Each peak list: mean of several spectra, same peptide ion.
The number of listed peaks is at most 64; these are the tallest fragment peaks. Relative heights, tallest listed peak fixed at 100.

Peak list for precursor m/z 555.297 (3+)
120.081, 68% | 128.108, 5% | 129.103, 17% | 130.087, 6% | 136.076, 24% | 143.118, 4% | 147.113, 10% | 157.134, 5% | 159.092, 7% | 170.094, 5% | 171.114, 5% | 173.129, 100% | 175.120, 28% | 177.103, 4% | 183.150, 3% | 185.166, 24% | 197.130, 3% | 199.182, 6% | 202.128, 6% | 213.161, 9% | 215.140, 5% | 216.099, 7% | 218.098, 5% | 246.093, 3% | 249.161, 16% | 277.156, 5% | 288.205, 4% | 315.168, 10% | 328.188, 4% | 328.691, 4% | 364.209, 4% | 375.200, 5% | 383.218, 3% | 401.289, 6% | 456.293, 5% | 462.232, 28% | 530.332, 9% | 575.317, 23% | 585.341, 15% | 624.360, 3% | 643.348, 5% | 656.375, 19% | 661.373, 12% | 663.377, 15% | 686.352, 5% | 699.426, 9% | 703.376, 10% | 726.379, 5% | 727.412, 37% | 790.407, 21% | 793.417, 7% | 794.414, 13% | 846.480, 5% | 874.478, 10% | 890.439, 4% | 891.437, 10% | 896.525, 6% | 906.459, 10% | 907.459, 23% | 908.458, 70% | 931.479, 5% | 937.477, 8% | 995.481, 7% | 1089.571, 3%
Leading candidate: RSLVEAAFSQLSAER
Est. probability: 0.99
Modifications: none | Molecular formula: C71H118N22O24 | Backbone bonds with an ion: 10 of 14 | Residues the ladder does not order: R1-V4, A13-E14
What each peak is:
mz,ion
120.081,immonium F
175.120,y1
328.691,b6 2+
364.209,b7 2+
375.200,y3
456.293,b4
462.232,y4
575.317,y5
585.341,b5
656.375,b6
686.352,y6-NH3
699.426,a7
703.376,y6
727.412,b7
790.407,y7
846.480,a8
874.478,b8
937.477,y8
1089.571,b10

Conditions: The biological material was derived from Escherichia coli. The fragmentation method was HCD.